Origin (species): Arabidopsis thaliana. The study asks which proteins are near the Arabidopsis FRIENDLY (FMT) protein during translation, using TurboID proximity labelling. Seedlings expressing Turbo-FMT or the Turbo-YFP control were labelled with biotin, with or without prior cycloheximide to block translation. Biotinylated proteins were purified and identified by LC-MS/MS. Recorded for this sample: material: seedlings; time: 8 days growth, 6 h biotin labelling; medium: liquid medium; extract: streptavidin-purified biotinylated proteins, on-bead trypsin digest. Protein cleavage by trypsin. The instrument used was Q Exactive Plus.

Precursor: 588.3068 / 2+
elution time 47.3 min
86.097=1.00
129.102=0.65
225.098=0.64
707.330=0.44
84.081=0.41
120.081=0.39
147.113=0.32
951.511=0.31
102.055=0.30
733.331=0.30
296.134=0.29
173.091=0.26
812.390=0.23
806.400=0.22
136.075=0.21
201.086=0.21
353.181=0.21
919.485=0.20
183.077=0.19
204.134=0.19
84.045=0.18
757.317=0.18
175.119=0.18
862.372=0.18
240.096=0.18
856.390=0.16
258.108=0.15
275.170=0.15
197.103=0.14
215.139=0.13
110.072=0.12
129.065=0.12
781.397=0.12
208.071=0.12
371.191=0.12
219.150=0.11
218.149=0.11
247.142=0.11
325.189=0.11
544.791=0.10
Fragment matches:
86.097: Imm-L/I
129.102: y1-H2O
225.098: b2
84.081: Imm-K-NH3
147.113: y1
951.511: y9
102.055: Imm-E
296.134: b3
136.075: Imm-Y
204.134: y2
84.045: Imm-E-H2O
240.096: int. EAG-H2O
258.108: int. EAG
275.170: y3
197.103: a2
110.072: Imm-H
781.397: y7
544.791: y10^2
Call: SHAVTLYEAGK
Confidence: very strong, 99%
Modifications: none | Elemental formula: C52H82N14O17 | Calculated monoisotopic mass: 1174.5982 Da | Error: +0.7 ppm | Intensity explained: 56% | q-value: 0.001 | Stretches of unproven order: T5-E8